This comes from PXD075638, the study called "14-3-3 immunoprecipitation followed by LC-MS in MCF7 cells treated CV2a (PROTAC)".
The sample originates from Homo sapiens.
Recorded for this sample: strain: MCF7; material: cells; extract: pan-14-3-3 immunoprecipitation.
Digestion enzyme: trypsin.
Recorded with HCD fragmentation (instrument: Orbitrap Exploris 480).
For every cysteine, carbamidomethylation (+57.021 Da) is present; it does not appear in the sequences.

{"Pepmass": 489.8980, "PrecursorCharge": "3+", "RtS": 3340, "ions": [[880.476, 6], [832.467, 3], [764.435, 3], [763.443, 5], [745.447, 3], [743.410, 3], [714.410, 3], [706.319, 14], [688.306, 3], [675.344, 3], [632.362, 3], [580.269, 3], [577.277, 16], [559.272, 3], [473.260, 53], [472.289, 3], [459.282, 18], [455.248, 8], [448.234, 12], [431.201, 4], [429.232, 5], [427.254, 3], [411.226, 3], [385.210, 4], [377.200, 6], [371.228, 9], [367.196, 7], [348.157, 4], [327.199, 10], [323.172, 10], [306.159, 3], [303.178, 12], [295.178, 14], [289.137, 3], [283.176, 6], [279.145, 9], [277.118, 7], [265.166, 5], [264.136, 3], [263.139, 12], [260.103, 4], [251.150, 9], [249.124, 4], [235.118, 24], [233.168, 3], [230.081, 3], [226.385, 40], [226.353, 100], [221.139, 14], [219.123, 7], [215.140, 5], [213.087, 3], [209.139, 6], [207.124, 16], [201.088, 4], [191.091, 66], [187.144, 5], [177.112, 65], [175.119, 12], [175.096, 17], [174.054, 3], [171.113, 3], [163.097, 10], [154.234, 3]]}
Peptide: FEAAETLEEAAMR
Probability correct: 90%
Also possible: n/a
Modified residues: none; Formula: C62H98N16O23S; Mass error: +0.7 ppm; Protein match: Kinesin light chain 1 (KLC1, Q07866); Protein's organism: Homo sapiens
Matched peaks: y1 (175.119) | y2 (306.159) | y3 (377.200) | y4 (448.234) | y5 (577.277) | y6 (706.319) | b2 (277.118) | b3 (348.157) | y6-H2O (688.306) | a2 (249.124)